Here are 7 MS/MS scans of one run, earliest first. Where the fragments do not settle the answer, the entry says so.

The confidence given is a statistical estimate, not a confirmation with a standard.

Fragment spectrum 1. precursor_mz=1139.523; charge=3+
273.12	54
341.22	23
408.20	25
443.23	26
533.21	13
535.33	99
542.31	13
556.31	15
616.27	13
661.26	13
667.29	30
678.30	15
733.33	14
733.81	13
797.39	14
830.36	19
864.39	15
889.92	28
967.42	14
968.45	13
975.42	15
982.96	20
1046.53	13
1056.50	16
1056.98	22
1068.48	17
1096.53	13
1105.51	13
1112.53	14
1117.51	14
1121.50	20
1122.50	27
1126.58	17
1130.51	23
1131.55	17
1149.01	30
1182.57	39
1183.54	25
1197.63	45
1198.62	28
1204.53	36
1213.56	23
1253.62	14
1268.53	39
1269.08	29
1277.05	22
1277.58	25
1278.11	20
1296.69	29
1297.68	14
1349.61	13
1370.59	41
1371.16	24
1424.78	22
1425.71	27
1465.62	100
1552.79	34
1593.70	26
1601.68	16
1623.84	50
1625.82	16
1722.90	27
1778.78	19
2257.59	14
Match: SQGYNQWQQGQFWGQKPWSQHYHQGYY (confidence 90%)
Ion assignments:
273.12	54	b3
341.22	23	unknown
408.20	25	unknown
443.23	26	unknown
533.21	13	b5-NH3
535.33	99	unknown
542.31	13	unknown
556.31	15	unknown
616.27	13	unknown
661.26	13	b6-NH3
667.29	30	y5
678.30	15	b6
733.33	14	y11++
733.81	13	unknown
797.39	14	y12++
830.36	19	y6
864.39	15	unknown
889.92	28	y14++
967.42	14	y7
968.45	13	unknown
975.42	15	b8-NH3
982.96	20	y15++
1046.53	13	unknown
1056.50	16	y16++
1056.98	22	unknown
1068.48	17	unknown
1096.53	13	unknown
1105.51	13	unknown
1112.53	14	unknown
1117.51	14	unknown
1121.50	20	unknown
1122.50	27	unknown
1126.58	17	unknown
1130.51	23	unknown
1131.55	17	unknown
1149.01	30	y18++
1182.57	39	unknown
1183.54	25	unknown
1197.63	45	unknown
1198.62	28	unknown
1204.53	36	y19-NH3++
1213.56	23	unknown
1253.62	14	unknown
1268.53	39	unknown
1269.08	29	unknown
1277.05	22	unknown
1277.58	25	unknown
1278.11	20	unknown
1296.69	29	unknown
1297.68	14	unknown
1349.61	13	unknown
1370.59	41	unknown
1371.16	24	unknown
1424.78	22	unknown
1425.71	27	unknown
1465.62	100	y11
1552.79	34	unknown
1593.70	26	y12
1601.68	16	unknown
1623.84	50	unknown
1625.82	16	unknown
1722.90	27	unknown
1778.78	19	y14
2257.59	14	unknown

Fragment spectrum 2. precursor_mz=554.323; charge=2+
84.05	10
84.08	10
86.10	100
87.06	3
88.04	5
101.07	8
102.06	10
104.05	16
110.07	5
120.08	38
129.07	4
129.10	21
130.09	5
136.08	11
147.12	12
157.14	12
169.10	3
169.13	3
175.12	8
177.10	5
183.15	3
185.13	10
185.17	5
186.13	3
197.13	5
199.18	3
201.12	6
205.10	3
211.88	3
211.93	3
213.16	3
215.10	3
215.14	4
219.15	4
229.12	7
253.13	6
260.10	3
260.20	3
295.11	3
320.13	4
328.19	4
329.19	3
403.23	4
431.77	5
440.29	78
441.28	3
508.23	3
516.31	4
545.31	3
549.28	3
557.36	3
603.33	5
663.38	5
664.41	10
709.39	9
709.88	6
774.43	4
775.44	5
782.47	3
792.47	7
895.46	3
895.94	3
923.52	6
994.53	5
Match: LAMQTFGVLK (confidence 85%) or something unlisted (confidence 15%)
Ion assignments:
84.05	10	imm. Q-NH3
84.08	10	imm. K-NH3
86.10	100	imm. L/I
87.06	3	unknown
88.04	5	unknown
101.07	8	imm. Q
102.06	10	unknown
104.05	16	imm. M
110.07	5	unknown
120.08	38	imm. F
129.07	4	unknown
129.10	21	y1-H2O
130.09	5	y1-NH3
136.08	11	unknown
147.12	12	y1
157.14	12	a2
169.10	3	unknown
169.13	3	unknown
175.12	8	unknown
177.10	5	internal-FG-CO
183.15	3	unknown
185.13	10	b2
185.17	5	internal-VL-CO
186.13	3	unknown
197.13	5	unknown
199.18	3	unknown
201.12	6	unknown
205.10	3	internal-FG
211.88	3	unknown
211.93	3	unknown
213.16	3	internal-VL
215.10	3	unknown
215.14	4	unknown
219.15	4	unknown
229.12	7	unknown
253.13	6	unknown
260.10	3	unknown
260.20	3	y2
295.11	3	unknown
320.13	4	unknown
328.19	4	unknown
329.19	3	unknown
403.23	4	unknown
431.77	5	unknown
440.29	78	unknown
441.28	3	unknown
508.23	3	unknown
516.31	4	unknown
545.31	3	p-H2O++
549.28	3	unknown
557.36	3	unknown
603.33	5	unknown
663.38	5	unknown
664.41	10	y6
709.39	9	unknown
709.88	6	unknown
774.43	4	unknown
775.44	5	y7-NH3
782.47	3	unknown
792.47	7	y7
895.46	3	unknown
895.94	3	unknown
923.52	6	y8
994.53	5	y9

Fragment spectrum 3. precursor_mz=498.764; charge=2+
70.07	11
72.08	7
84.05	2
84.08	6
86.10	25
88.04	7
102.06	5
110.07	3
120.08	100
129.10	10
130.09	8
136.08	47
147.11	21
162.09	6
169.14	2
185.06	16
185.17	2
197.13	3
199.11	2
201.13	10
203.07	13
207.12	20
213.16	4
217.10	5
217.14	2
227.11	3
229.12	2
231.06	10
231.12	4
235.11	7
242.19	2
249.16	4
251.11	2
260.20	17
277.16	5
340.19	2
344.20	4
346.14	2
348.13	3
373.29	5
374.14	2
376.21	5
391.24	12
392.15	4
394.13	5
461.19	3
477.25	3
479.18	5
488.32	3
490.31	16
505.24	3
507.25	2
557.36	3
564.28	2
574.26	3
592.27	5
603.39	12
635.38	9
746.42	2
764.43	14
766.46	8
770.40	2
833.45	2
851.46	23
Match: DDYLVMLK (confidence 99%)
Ion assignments:
70.07	11	unknown
72.08	7	imm. V
84.05	2	unknown
84.08	6	imm. K-NH3
86.10	25	imm. L/I
88.04	7	a1
102.06	5	unknown
110.07	3	unknown
120.08	100	unknown
129.10	10	y1-H2O
130.09	8	y1-NH3
136.08	47	imm. Y
147.11	21	y1
162.09	6	unknown
169.14	2	unknown
185.06	16	unknown
185.17	2	unknown
197.13	3	unknown
199.11	2	unknown
201.13	10	unknown
203.07	13	a2
207.12	20	unknown
213.16	4	unknown
217.10	5	unknown
217.14	2	unknown
227.11	3	unknown
229.12	2	unknown
231.06	10	b2
231.12	4	unknown
235.11	7	unknown
242.19	2	y2-H2O
249.16	4	unknown
251.11	2	unknown
260.20	17	y2
277.16	5	unknown
340.19	2	unknown
344.20	4	internal-LVM
346.14	2	unknown
348.13	3	unknown
373.29	5	unknown
374.14	2	unknown
376.21	5	unknown
391.24	12	y3
392.15	4	unknown
394.13	5	b3
461.19	3	unknown
477.25	3	unknown
479.18	5	unknown
488.32	3	unknown
490.31	16	y4
505.24	3	unknown
507.25	2	unknown
557.36	3	unknown
564.28	2	unknown
574.26	3	unknown
592.27	5	unknown
603.39	12	y5
635.38	9	unknown
746.42	2	unknown
764.43	14	unknown
766.46	8	y6
770.40	2	unknown
833.45	2	unknown
851.46	23	unknown

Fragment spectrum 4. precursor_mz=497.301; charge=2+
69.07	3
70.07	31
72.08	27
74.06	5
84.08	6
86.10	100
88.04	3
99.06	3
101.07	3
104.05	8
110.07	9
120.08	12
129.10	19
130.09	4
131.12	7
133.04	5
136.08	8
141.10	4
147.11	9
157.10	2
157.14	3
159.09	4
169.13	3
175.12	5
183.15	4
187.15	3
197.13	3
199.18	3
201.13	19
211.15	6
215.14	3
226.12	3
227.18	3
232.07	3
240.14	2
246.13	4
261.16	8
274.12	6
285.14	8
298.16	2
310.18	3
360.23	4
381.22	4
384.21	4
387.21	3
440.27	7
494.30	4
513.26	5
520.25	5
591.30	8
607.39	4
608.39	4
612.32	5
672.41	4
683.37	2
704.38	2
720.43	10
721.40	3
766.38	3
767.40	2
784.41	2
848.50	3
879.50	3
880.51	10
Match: IC(cam)LLLAYK (confidence 95%)
Ion assignments:
69.07	3	unknown
70.07	31	unknown
72.08	27	unknown
74.06	5	unknown
84.08	6	imm. K-NH3
86.10	100	imm. L/I
88.04	3	unknown
99.06	3	unknown
101.07	3	unknown
104.05	8	unknown
110.07	9	unknown
120.08	12	unknown
129.10	19	y1-H2O
130.09	4	y1-NH3
131.12	7	unknown
133.04	5	imm. C(cam)
136.08	8	imm. Y
141.10	4	unknown
147.11	9	y1
157.10	2	unknown
157.14	3	unknown
159.09	4	unknown
169.13	3	unknown
175.12	5	unknown
183.15	4	unknown
187.15	3	unknown
197.13	3	unknown
199.18	3	unknown
201.13	19	unknown
211.15	6	unknown
215.14	3	unknown
226.12	3	unknown
227.18	3	unknown
232.07	3	unknown
240.14	2	unknown
246.13	4	a2
261.16	8	unknown
274.12	6	b2
285.14	8	unknown
298.16	2	unknown
310.18	3	y2
360.23	4	unknown
381.22	4	y3
384.21	4	unknown
387.21	3	b3
440.27	7	unknown
494.30	4	y4
513.26	5	unknown
520.25	5	unknown
591.30	8	unknown
607.39	4	y5
608.39	4	unknown
612.32	5	unknown
672.41	4	unknown
683.37	2	unknown
704.38	2	unknown
720.43	10	unknown
721.40	3	unknown
766.38	3	unknown
767.40	2	unknown
784.41	2	unknown
848.50	3	unknown
879.50	3	unknown
880.51	10	y7

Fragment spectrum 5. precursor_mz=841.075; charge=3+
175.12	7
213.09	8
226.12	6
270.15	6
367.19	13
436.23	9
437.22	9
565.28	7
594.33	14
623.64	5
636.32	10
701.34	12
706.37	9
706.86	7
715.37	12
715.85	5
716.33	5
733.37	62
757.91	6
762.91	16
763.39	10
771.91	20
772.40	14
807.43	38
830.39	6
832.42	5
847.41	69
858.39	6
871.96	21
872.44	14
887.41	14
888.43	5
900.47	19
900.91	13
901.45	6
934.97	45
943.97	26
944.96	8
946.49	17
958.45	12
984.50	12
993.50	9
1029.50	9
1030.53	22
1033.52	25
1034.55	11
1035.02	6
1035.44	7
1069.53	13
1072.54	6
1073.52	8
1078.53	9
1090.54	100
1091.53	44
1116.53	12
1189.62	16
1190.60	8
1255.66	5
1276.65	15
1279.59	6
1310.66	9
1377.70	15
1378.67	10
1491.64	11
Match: VPAPTGAPPGGQPDYSAAWAEYYR (confidence 90%)
Ion assignments:
175.12	7	y1
213.09	8	unknown
226.12	6	unknown
270.15	6	unknown
367.19	13	unknown
436.23	9	unknown
437.22	9	unknown
565.28	7	unknown
594.33	14	b7
623.64	5	unknown
636.32	10	unknown
701.34	12	y5
706.37	9	unknown
706.86	7	unknown
715.37	12	unknown
715.85	5	unknown
716.33	5	unknown
733.37	62	unknown
757.91	6	unknown
762.91	16	unknown
763.39	10	unknown
771.91	20	unknown
772.40	14	unknown
807.43	38	unknown
830.39	6	unknown
832.42	5	unknown
847.41	69	unknown
858.39	6	y15-H2O++
871.96	21	unknown
872.44	14	unknown
887.41	14	y6
888.43	5	unknown
900.47	19	unknown
900.91	13	unknown
901.45	6	unknown
934.97	45	unknown
943.97	26	unknown
944.96	8	unknown
946.49	17	unknown
958.45	12	y7
984.50	12	unknown
993.50	9	unknown
1029.50	9	y8
1030.53	22	b12
1033.52	25	unknown
1034.55	11	unknown
1035.02	6	unknown
1035.44	7	unknown
1069.53	13	unknown
1072.54	6	unknown
1073.52	8	unknown
1078.53	9	unknown
1090.54	100	unknown
1091.53	44	unknown
1116.53	12	y9
1189.62	16	unknown
1190.60	8	unknown
1255.66	5	unknown
1276.65	15	unknown
1279.59	6	y10
1310.66	9	unknown
1377.70	15	unknown
1378.67	10	unknown
1491.64	11	unknown

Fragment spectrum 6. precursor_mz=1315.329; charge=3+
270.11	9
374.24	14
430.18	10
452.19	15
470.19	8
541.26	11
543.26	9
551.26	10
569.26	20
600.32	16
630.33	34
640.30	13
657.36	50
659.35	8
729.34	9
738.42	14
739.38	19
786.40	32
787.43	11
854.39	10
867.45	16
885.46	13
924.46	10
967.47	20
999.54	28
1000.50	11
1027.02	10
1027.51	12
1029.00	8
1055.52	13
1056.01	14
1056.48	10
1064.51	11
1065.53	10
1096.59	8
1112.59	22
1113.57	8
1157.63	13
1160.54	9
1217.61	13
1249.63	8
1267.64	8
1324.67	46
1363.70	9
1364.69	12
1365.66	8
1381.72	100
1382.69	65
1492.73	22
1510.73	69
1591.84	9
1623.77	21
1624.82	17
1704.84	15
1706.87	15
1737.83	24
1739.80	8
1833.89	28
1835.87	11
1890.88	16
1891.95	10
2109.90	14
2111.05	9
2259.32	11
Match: AEGPDVAVDLPKGDIN(deam)IEGPSMNIEGPDLNVEGPEGGLK (confidence 45%) or AEGPDVAVDLPKGDINIEGPSMNIEGPDLN(deam)VEGPEGGLK (confidence 20%) or AEGPDVAVDLPKGDINIEGPSMN(deam)IEGPDLNVEGPEGGLK (confidence 20%) or something unlisted (confidence 15%)
Ion assignments (best match):
270.11	9	internal-GPD
374.24	14	y4
430.18	10	internal-PSMN
452.19	15	b5-H2O
470.19	8	b5
541.26	11	unknown
543.26	9	unknown
551.26	10	b6-H2O
569.26	20	b6
600.32	16	unknown
630.33	34	unknown
640.30	13	b7
657.36	50	y7
659.35	8	unknown
729.34	9	unknown
738.42	14	unknown
739.38	19	b15++
786.40	32	y8
787.43	11	unknown
854.39	10	b9
867.45	16	y9-H2O
885.46	13	y9
924.46	10	unknown
967.47	20	b10
999.54	28	y10
1000.50	11	unknown
1027.02	10	y20++
1027.51	12	unknown
1029.00	8	unknown
1055.52	13	y21++
1056.01	14	unknown
1056.48	10	unknown
1064.51	11	b11
1065.53	10	unknown
1096.59	8	unknown
1112.59	22	y11
1113.57	8	unknown
1157.63	13	unknown
1160.54	9	unknown
1217.61	13	b24++
1249.63	8	b13
1267.64	8	unknown
1324.67	46	y13
1363.70	9	y14-H2O
1364.69	12	b14
1365.66	8	unknown
1381.72	100	y14
1382.69	65	unknown
1492.73	22	y15-H2O
1510.73	69	y15
1591.84	9	unknown
1623.77	21	unknown
1624.82	17	unknown
1704.84	15	unknown
1706.87	15	unknown
1737.83	24	unknown
1739.80	8	unknown
1833.89	28	b37-H2O++
1835.87	11	unknown
1890.88	16	b38-NH3++
1891.95	10	b19
2109.90	14	unknown
2111.05	9	unknown
2259.32	11	unknown

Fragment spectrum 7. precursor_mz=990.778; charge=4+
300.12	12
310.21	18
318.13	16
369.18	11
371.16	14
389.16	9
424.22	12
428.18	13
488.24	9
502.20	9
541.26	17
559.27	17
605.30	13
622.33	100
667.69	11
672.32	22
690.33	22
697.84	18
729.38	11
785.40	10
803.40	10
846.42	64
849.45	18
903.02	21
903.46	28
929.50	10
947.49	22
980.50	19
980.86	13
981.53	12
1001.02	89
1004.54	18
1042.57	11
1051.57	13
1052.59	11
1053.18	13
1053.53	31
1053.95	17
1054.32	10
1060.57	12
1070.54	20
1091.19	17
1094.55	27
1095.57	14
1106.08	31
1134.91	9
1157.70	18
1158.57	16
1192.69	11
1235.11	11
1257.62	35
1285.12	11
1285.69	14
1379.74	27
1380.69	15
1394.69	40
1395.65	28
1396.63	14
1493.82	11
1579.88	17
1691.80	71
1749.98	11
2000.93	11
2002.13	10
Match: GISETAMIFAGVDVTKEPIPVLPTVHYNMGGIPTNYK (confidence 90%)
Ion assignments:
300.12	12	internal-SET-H2O
310.21	18	internal-IPV
318.13	16	internal-SET
369.18	11	b4-H2O
371.16	14	unknown
389.16	9	unknown
424.22	12	y3
428.18	13	unknown
488.24	9	b5
502.20	9	unknown
541.26	17	b6-H2O
559.27	17	b6
605.30	13	y5-NH3
622.33	100	y5
667.69	11	y18+++
672.32	22	b7-H2O
690.33	22	b7
697.84	18	y12++
729.38	11	unknown
785.40	10	b8-H2O
803.40	10	b8
846.42	64	y15++
849.45	18	y8
903.02	21	unknown
903.46	28	unknown
929.50	10	unknown
947.49	22	unknown
980.50	19	y9
980.86	13	unknown
981.53	12	unknown
1001.02	89	y18++
1004.54	18	unknown
1042.57	11	unknown
1051.57	13	unknown
1052.59	11	unknown
1053.18	13	unknown
1053.53	31	unknown
1053.95	17	unknown
1054.32	10	unknown
1060.57	12	unknown
1070.54	20	unknown
1091.19	17	unknown
1094.55	27	y10
1095.57	14	unknown
1106.08	31	y20++
1134.91	9	unknown
1157.70	18	unknown
1158.57	16	unknown
1192.69	11	unknown
1235.11	11	unknown
1257.62	35	y11
1285.12	11	unknown
1285.69	14	unknown
1379.74	27	unknown
1380.69	15	unknown
1394.69	40	y12
1395.65	28	unknown
1396.63	14	unknown
1493.82	11	unknown
1579.88	17	unknown
1691.80	71	y15
1749.98	11	unknown
2000.93	11	unknown
2002.13	10	unknown

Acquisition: The sample was sourced from Homo sapiens. The sample: strain: HK-2; material: cells. The digesting enzyme was trypsin. Precursors were fragmented using HCD; instrument: Q Exactive.